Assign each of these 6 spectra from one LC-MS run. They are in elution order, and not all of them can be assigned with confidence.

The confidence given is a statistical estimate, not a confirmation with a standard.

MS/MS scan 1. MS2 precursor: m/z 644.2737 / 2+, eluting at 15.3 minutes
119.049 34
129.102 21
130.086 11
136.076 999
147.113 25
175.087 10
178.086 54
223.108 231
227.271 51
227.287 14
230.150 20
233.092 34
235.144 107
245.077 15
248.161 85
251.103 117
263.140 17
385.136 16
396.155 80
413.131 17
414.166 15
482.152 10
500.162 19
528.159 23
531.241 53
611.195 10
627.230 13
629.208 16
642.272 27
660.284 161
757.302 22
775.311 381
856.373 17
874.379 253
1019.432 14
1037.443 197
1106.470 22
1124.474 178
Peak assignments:
129.102 → y1-H2O
130.086 → y1-NH3
136.076 → immonium Y
147.113 → y1
223.108 → a2
230.150 → y2-H2O
233.092 → b2-H2O
235.144 → int. YV-CO
245.077 → int. DE
248.161 → y2
251.103 → b2
263.140 → int. YV
385.136 → int. N[-17.0265]GET
396.155 → b3-H2O
413.131 → int. EN[-17.0265]GE
414.166 → b3
531.241 → y5
642.272 → y6-H2O
660.284 → y6
757.302 → b6
775.311 → y7
856.373 → y8-H2O
874.379 → y8
1019.432 → y9-H2O
1037.443 → y9
1106.470 → y10-H2O
1124.474 → y10
Best match: YSYVDEN[-17.0265]GETK, moderate

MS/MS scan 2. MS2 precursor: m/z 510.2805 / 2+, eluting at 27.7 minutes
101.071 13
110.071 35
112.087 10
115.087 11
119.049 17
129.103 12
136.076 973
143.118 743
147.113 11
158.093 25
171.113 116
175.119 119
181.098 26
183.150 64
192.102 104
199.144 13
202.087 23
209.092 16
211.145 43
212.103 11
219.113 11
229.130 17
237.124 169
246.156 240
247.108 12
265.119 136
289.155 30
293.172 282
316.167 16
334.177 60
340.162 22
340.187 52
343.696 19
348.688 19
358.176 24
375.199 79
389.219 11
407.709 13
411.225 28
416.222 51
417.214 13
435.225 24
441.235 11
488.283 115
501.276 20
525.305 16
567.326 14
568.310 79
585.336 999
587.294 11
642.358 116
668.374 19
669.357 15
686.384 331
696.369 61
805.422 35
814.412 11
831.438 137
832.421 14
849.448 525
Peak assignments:
112.087 → immonium R-NH3
136.076 → immonium Y
143.118 → a2
158.093 → y1-NH3
171.113 → b2
175.119 → y1
183.150 → int. PL-CO
211.145 → int. PL
229.130 → y2-NH3
237.124 → int. YT-CO
246.156 → y2
247.108 → int. YT-H2O
265.119 → int. YT
293.172 → y5++
316.167 → b3-H2O
334.177 → b3
340.187 → int. PLE
343.696 → y6++
358.176 → y3-NH3
375.199 → y3
411.225 → int. PLEA
416.222 → y7-H2O++
417.214 → b4-H2O
435.225 → b4
441.235 → int. TPLE
488.283 → y4
501.276 → precursor-H2O++
567.326 → y5-H2O
568.310 → y5-NH3
585.336 → y5
668.374 → y6-H2O
669.357 → y6-NH3
686.384 → y6
831.438 → y7-H2O
832.421 → y7-NH3
849.448 → y7
Best match: GIYTPLEAR, very high
Mods: none; Bonds covered: 7 of 8; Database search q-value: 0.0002; Residues the ladder does not order: G1-I2

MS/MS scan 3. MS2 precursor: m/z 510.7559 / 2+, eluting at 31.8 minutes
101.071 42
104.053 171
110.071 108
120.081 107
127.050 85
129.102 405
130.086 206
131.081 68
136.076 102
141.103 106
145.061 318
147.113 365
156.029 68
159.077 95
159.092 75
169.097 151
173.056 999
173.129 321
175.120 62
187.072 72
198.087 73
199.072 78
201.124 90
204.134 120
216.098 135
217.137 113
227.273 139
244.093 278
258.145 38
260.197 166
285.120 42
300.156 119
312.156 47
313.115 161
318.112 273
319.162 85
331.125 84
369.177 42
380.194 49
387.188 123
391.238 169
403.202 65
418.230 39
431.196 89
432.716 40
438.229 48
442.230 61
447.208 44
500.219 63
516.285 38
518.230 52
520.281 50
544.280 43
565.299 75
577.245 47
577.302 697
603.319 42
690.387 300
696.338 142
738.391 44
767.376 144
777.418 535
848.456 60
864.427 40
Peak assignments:
104.053 → immonium M
129.102 → y1-H2O
130.086 → y1-NH3
131.081 → int. AS-CO
145.061 → a2
147.113 → y1
156.029 → b2-NH3
159.077 → int. AS
173.056 → b2
173.129 → int. SL-CO
187.072 → int. GE
201.124 → int. SL
216.098 → a3
244.093 → b3
258.145 → int. SLG
260.197 → y2
300.156 → int. LGE
313.115 → b4-H2O
318.112 → int. GEM
331.125 → b4
387.188 → int. SLGE
391.238 → y3
431.196 → int. LGEM
520.281 → y4
577.302 → y5
690.387 → y6
777.418 → y7
848.456 → y8
Best match: N[+0.9840]GASLGEMIK, high
Mods: deamidation on N1; Bonds covered: 8 of 9; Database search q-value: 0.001; Residues the ladder does not order: N1-G2

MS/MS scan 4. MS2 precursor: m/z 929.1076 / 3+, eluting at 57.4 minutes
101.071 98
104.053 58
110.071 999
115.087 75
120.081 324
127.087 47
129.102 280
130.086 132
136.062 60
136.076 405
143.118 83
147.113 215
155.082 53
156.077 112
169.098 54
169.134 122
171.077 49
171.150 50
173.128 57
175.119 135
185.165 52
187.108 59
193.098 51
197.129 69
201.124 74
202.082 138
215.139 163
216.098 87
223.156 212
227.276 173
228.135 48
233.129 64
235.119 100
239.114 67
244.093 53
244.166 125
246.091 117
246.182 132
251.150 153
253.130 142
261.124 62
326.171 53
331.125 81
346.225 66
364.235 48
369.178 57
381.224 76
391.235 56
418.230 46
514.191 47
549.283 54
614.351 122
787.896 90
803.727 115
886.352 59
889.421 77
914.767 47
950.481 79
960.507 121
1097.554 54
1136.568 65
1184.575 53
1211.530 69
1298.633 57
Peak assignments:
104.053 → immonium M
110.071 → immonium H
129.102 → y1-H2O
130.086 → y1-NH3
136.076 → immonium Y
147.113 → y1
169.134 → int. PV-CO
197.129 → int. PV
202.082 → int. NS
228.135 → int. LN
246.091 → b2
246.182 → y2
326.171 → int. PID
369.178 → int. PVGD
418.230 → y4
514.191 → b4
549.283 → y11++
614.351 → y6
787.896 → y15++
803.727 → y23+++
886.352 → b8
950.481 → y18++
960.507 → y10
1097.554 → y11
1136.568 → y22++
1211.530 → b11
1298.633 → y13
Best match: [+43.0058]-MAMHGVDTPIDYLNSHGTSTPVGDVK, very low

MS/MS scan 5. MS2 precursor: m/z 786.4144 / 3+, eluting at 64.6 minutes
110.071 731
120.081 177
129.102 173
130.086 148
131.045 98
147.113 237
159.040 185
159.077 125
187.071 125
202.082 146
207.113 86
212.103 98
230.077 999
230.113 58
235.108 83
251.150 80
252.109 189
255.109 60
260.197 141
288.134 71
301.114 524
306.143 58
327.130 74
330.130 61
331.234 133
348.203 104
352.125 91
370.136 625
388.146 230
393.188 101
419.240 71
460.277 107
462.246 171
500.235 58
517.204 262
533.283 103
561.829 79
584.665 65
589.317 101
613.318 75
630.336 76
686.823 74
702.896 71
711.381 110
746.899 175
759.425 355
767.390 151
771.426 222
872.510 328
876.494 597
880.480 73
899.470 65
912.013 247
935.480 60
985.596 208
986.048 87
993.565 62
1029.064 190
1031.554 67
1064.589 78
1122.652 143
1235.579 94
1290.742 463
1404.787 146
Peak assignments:
110.071 → immonium H
120.081 → immonium F
129.102 → y1-H2O
130.086 → y1-NH3
131.045 → a1
147.113 → y1
159.040 → b1
159.077 → int. AS
202.082 → a2
207.113 → int. SF-CO
212.103 → int. NP
230.077 → b2
230.113 → int. AAS
235.108 → int. SF
251.150 → int. LH
252.109 → int. HN
260.197 → y2
288.134 → int. ASF-H2O
301.114 → b3
306.143 → int. ASF
330.130 → int. EEA
331.234 → y3
348.203 → int. PLH
370.136 → b4-H2O
388.146 → b4
419.240 → int. APLH
460.277 → y4
462.246 → int. PLHN
517.204 → b5-H2O
561.829 → y10++
589.317 → y5
630.336 → int. PLHNPA
686.823 → b13++
702.896 → y13++
759.425 → y7
771.426 → y14++
872.510 → y8
876.494 → y16++
912.013 → y17++
985.596 → y9
1029.064 → y19++
1064.589 → y20++
1122.652 → y10
1235.579 → b12
1290.742 → y12
1404.787 → y13
Best match: [+43.0058]-DAASFAPLHNPAHLIGIEEALK, high
Mods: carbamylation on the N-terminus; Bonds covered: 18 of 21; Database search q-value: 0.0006; Residues the ladder does not order: P7-L8, P11-A12, G16-I17

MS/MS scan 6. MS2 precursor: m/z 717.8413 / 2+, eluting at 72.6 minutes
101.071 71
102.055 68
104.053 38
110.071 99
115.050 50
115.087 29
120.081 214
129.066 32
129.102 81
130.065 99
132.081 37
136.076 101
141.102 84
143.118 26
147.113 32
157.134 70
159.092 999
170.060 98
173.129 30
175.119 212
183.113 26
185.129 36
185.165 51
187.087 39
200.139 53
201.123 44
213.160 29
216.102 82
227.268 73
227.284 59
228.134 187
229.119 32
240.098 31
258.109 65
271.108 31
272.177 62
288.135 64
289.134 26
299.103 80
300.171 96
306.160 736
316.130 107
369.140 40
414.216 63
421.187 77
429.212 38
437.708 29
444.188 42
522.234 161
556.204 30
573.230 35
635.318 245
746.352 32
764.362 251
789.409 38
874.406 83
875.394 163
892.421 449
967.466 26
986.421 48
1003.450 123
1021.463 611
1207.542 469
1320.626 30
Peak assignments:
101.071 → immonium Q
102.055 → immonium E
104.053 → immonium M
115.050 → b1
159.092 → immonium W
175.119 → y1
200.139 → a2
228.134 → b2
240.098 → int. EQ-H2O
258.109 → int. EQ
272.177 → int. IW-CO
288.135 → int. WE-CO
289.134 → y2-NH3
300.171 → int. IW
306.160 → y2
316.130 → int. WE
414.216 → b3
421.187 → y3
429.212 → int. IWE
437.708 → y7-H2O++
444.188 → int. WEQ
522.234 → y4
573.230 → int. WEQE
635.318 → y5
746.352 → y6-H2O
764.362 → y6
874.406 → y7-H2O
875.394 → y7-NH3
892.421 → y7
1003.450 → y8-H2O
1021.463 → y8
1207.542 → y9
1320.626 → y10
Best match: [+43.0058]-AIWEQELTDMR, high
Mods: carbamylation on the N-terminus; Bonds covered: 10 of 10; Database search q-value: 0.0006; Residues the ladder does not order: none

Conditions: The sample was digested using trypsin. Fragmentation | HCD.